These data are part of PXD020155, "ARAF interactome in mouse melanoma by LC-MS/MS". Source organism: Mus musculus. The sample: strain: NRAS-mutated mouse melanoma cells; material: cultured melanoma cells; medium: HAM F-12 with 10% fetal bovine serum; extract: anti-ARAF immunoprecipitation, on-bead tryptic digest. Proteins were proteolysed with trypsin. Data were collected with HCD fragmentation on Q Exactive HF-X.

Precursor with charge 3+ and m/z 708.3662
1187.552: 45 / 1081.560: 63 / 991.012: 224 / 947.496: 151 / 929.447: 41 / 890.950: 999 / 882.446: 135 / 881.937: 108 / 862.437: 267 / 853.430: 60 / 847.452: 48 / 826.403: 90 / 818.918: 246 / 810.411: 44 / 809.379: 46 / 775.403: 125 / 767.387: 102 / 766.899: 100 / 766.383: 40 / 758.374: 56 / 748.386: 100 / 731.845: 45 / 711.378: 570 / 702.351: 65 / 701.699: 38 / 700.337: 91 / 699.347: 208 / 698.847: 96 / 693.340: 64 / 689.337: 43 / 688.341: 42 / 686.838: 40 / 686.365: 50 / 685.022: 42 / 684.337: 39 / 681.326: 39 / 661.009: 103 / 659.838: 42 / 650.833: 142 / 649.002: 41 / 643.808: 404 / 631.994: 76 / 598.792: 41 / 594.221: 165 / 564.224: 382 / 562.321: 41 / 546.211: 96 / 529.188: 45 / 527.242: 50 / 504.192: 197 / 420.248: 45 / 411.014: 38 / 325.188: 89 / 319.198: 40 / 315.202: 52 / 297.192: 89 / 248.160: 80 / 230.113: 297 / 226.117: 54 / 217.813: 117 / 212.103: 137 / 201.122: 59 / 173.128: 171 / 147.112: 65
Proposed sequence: AASLGSSQPSRPHVGEAATATK
Confidence: secure, 99%
Mods: none; Mass error: +0.0 ppm; Cleavages seen: 15 of 21; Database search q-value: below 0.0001; Precursor neutral mass: 2122.077 Da; Residues whose order the peaks leave open: P9-R11, P12-H13, G15-E16
Fragment assignments:
1187.552: 45 "?" / 1081.560: 63 "y11" / 991.012: 224 "y20++" / 947.496: 151 "y19++" / 929.447: 41 "b20-H2O++" / 890.950: 999 "y18++" / 882.446: 135 "y18-NH3++" / 881.937: 108 "y18-H2O++" / 862.437: 267 "y17++" / 853.430: 60 "y17-H2O++" / 847.452: 48 "y9" / 826.403: 90 "?" / 818.918: 246 "y16++" / 810.411: 44 "y16-NH3++" / 809.379: 46 "?" / 775.403: 125 "y15++" / 767.387: 102 "?" / 766.899: 100 "y15-NH3++" / 766.383: 40 "?" / 758.374: 56 "?" / 748.386: 100 "y8" / 731.845: 45 "?" / 711.378: 570 "y14++" / 702.351: 65 "b8" / 701.699: 38 "?" / 700.337: 91 "?" / 699.347: 208 "?" / 698.847: 96 "?" / 693.340: 64 "?" / 689.337: 43 "?" / 688.341: 42 "?" / 686.838: 40 "?" / 686.365: 50 "?" / 685.022: 42 "?" / 684.337: 39 "b8-H2O" / 681.326: 39 "?" / 661.009: 103 "y20+++" / 659.838: 42 "?" / 650.833: 142 "?" / 649.002: 41 "?" / 643.808: 404 "?" / 631.994: 76 "y19+++" / 598.792: 41 "?" / 594.221: 165 "?" / 564.224: 382 "?" / 562.321: 41 "y6" / 546.211: 96 "?" / 529.188: 45 "?" / 527.242: 50 "?" / 504.192: 197 "?" / 420.248: 45 "y4" / 411.014: 38 "?" / 325.188: 89 "b4-H2O" / 319.198: 40 "y3" / 315.202: 52 "?" / 297.192: 89 "?" / 248.160: 80 "y2" / 230.113: 297 "b3" / 226.117: 54 "int(QP)" / 217.813: 117 "?" / 212.103: 137 "b3-H2O" / 201.122: 59 "int(SL)" / 173.128: 171 "int(SL-CO)" / 147.112: 65 "y1"